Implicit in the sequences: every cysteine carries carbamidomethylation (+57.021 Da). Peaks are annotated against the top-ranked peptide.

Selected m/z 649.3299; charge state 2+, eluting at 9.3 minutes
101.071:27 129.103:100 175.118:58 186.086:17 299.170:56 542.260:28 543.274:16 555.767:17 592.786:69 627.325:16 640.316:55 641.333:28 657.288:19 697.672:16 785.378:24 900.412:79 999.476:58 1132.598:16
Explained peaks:
175.118  y1 +R
542.260  y4 +HTE
657.288  y5 +D
785.378  y6 +K
900.412  y7 +D
999.476  y8 +V
592.786  y10(2+) +GQ
299.170  b3 +LGQ
555.767  y9-NH3(2+)
640.316  parent-H2O(2+)
186.086  internal-GQ
101.071  imm(Q)
Peptide matches:
  LGQVDKDHTER (very high)
Molecular formula: C53H88N18O20
Precursor mass error: +2.3 ppm
Intensity explained: 73%
Backbone bonds with an ion: 7 of 10
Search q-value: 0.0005
Taxon: Nasonia vitripennis
Precursor neutral mass: 1296.645 Da

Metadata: This sample is of Nasonia vitripennis origin. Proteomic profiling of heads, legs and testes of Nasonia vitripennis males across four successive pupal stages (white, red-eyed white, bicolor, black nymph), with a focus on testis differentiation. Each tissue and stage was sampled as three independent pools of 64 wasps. The proteins underwent trypsin digestion. The measurements were made on Q Exactive HF.